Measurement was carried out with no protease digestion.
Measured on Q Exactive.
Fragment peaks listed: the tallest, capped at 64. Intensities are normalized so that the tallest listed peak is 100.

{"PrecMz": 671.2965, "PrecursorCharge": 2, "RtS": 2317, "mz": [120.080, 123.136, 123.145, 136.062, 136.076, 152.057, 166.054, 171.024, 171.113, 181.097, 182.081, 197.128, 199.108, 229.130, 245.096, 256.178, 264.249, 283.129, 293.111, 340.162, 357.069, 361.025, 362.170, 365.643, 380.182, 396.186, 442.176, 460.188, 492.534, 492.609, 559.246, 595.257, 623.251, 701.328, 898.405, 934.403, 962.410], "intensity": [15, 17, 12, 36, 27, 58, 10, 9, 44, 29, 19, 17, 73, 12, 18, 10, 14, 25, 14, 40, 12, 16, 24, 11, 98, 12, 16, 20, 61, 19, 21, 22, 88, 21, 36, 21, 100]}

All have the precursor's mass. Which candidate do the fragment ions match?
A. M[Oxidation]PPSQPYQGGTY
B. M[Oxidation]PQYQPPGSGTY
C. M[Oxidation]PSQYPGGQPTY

C - M[Oxidation]PSQYPGGQPTY. The counts of b and y ions that match are 3 for A, 3 for B and 7 for C.

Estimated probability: 0.99
Ions assigned: 136.076 Y immonium, 171.113 internal PT-CO, 181.097 b2-CH4SO, 182.081 y1, 199.108 internal PT, 245.096 b2, 283.129 y2, 340.162 internal PGGQ, 362.170 y3-H2O, 380.182 y3, 396.186 b4-CH4SO, 442.176 b4-H2O, 460.188 b4, 595.257 a5, 623.251 b5, 701.328 y7-H2O, 898.405 b9-CH4SO, 962.410 b9